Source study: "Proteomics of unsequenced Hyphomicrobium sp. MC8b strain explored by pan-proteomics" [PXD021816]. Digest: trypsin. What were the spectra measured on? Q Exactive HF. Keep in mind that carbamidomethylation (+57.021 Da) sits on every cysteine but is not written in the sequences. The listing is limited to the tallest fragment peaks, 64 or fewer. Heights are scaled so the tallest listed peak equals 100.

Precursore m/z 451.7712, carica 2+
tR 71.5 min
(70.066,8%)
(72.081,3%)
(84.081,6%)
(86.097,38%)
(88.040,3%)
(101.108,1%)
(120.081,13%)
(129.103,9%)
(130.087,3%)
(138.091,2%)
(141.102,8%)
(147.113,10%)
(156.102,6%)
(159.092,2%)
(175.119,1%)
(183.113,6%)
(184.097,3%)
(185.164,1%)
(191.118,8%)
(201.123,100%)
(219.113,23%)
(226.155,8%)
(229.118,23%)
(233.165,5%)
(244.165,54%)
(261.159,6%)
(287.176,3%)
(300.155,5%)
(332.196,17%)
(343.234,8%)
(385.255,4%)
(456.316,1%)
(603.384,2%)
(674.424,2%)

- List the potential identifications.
  DLAFIVPK
Reliability: almost certain

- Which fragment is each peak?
  70.066 imm P; 72.081 imm V; 84.081 imm K-NH3; 86.097 imm L/I; 88.040 a1; 101.108 imm K; 120.081 imm F; 129.103 y1-H2O; 130.087 y1-NH3; 147.113 y1; 191.118 internal AF-CO; 201.123 a2; 219.113 internal AF; 226.155 y2-H2O; 229.118 b2; 233.165 internal FI-CO; 244.165 y2; 261.159 internal FI; 300.155 b3; 332.196 internal LAF; 343.234 y3; 456.316 y4; 603.384 y5; 674.424 y6

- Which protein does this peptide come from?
  Phenylalanine--tRNA ligase beta subunit (pheT, A0A1I7MU44, Hyphomicrobium facile), residues 723 to 730.

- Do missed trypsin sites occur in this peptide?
  No missed cleavages.

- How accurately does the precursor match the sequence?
  The error is +0.6 ppm relative to the theoretical m/z of 451.7709.